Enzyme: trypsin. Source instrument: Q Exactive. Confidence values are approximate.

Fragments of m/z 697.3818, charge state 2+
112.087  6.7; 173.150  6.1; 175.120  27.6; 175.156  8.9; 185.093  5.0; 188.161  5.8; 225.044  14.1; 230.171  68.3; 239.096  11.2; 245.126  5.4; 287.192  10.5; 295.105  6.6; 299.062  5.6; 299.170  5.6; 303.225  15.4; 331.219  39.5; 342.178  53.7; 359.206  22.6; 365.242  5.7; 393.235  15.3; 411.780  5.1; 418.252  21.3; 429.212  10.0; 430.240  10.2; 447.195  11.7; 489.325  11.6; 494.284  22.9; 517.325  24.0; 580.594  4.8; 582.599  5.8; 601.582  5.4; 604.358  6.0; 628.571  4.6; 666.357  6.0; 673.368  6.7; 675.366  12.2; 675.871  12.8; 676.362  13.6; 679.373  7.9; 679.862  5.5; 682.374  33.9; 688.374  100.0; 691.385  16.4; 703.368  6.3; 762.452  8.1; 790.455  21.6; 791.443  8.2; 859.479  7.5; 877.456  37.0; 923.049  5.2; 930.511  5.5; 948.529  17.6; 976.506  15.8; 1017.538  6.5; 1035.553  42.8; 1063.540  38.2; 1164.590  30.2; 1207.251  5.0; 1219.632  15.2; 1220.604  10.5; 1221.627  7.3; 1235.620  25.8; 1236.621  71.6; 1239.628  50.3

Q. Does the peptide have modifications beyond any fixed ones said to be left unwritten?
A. Yes, the peptide carries a TMT 6/10/11-plex tag on the N-terminus.

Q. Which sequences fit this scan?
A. [TMT6plex]-TSVSSVSASPSR
Estimated confidence: near certain, 99%

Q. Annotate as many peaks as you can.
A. {"immonium R-NH3": 112.087, "y1": 175.120, "SP internal": 185.093, "cleaved tag": 230.171, "y2-NH3": 245.126, "a1": 303.225, "b1": 331.219, "y3-NH3": 342.178, "y3": 359.206, "b2": 418.252, "y4-NH3": 429.212, "a3": 489.325, "b3": 517.325, "b4": 604.358, "b5-H2O": 673.368, "parent-H2O^2": 688.374, "b5": 691.385, "y7": 703.368, "b6": 790.455, "b7-H2O": 859.479, "y9": 877.456, "b8-H2O": 930.511, "b8": 948.529, "y10": 976.506, "b9-H2O": 1017.538, "b9": 1035.553, "y11": 1063.540, "b11": 1219.632}

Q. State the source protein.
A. Neurofilament heavy polypeptide (Nefh, P19246), residues 53 to 64.

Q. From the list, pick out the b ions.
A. b1, b2, b3, b4, b5, b6, b8, b9 and b11.

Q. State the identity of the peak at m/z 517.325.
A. Ion b3 is the peak at m/z 517.325: the first 3 residues (TSV), charge 1+.

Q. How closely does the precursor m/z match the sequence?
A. By calculation the m/z is 697.3779, which means an error of +5.7 ppm.